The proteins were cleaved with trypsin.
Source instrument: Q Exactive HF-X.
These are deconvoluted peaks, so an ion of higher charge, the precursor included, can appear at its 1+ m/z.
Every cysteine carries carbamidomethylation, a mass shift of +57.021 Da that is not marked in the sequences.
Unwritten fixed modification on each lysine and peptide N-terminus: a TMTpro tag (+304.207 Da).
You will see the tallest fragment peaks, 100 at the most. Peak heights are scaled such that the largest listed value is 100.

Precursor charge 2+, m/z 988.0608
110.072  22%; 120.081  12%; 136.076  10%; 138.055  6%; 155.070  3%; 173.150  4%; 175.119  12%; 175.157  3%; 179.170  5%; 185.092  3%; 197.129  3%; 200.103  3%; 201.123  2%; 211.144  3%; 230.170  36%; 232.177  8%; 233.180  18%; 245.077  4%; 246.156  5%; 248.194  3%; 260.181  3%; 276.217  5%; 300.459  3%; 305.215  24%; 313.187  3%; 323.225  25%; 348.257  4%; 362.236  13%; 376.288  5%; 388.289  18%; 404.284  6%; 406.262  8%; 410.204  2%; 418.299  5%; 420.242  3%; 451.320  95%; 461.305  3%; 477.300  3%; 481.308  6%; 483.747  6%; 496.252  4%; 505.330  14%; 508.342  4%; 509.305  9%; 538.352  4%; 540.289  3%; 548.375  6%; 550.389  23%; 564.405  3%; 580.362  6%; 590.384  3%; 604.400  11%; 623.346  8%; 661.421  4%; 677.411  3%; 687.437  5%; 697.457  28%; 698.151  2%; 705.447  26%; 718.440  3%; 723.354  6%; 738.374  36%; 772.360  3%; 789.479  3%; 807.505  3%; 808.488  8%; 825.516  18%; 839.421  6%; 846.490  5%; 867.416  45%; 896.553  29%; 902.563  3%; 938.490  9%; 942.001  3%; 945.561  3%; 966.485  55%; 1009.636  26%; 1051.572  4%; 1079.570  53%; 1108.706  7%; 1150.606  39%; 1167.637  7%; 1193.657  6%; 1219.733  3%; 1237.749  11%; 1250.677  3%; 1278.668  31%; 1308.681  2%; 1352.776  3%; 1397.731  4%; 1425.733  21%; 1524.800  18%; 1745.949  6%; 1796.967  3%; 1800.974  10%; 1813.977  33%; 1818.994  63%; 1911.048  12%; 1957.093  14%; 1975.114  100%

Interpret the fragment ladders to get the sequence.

A precursor at m/z 988.0608 with charge 2+ means a neutral mass of 1974.107 Da.

The y ladder begins at 19.018 (water plus a proton) and is read from the C-terminus:
y1 451.320: +432.302 = K(+304.21)
y2 550.389: +99.069 = V
y3 697.457: +147.068 = F
y4 825.516: +128.059 = Q
y5 896.553: +71.037 = A
y6 1009.636: +113.083 = L/I
y7 1108.706: +99.070 = V
y8 1237.749: +129.043 = E
y9 1352.776: +115.027 = D
How far from the last y ion to MH+? 622.34 = a gap of unknown composition

From the N-terminus, the b series, with one proton (1.007) as its origin:
b1 362.236: +361.229 = G with the terminal +304.21
b2 509.305: +147.069 = F
b3 623.346: +114.041 = N
b4 738.374: +115.028 = D
b5 867.416: +129.042 = E
b6 966.485: +99.069 = V
b7 1079.570: +113.085 = L/I
b8 1150.606: +71.036 = A
b9 1278.668: +128.062 = Q
b10 1425.733: +147.065 = F
b11 1524.800: +99.067 = V
Step from the final b ion to the whole peptide (MH+ - H2O): 432.30 = K(+304.21)

Matched peptide: GFNDEVLAQFVK. Calculated mass: 1974.107 Da. The mass differences alone cannot distinguish L from I.

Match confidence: 99%
Assignments:
120.081	immonium F
200.103	internal AQ
245.077	internal DE
305.215	tag ion
313.187	internal LAQ
362.236	b1
451.320	y1
481.308	a2
509.305	b2
550.389	y2
623.346	b3
697.457	y3
738.374	b4
807.505	y4-H2O
808.488	y4-NH3
825.516	y4
839.421	a5
867.416	b5
896.553	y5
938.490	a6
966.485	b6
1009.636	y6
1051.572	a7
1079.570	b7
1108.706	y7
1150.606	b8
1219.733	y8-H2O
1237.749	y8
1250.677	a9
1278.668	b9
1352.776	y9
1397.731	a10
1425.733	b10
1524.800	b11
1975.114	precursor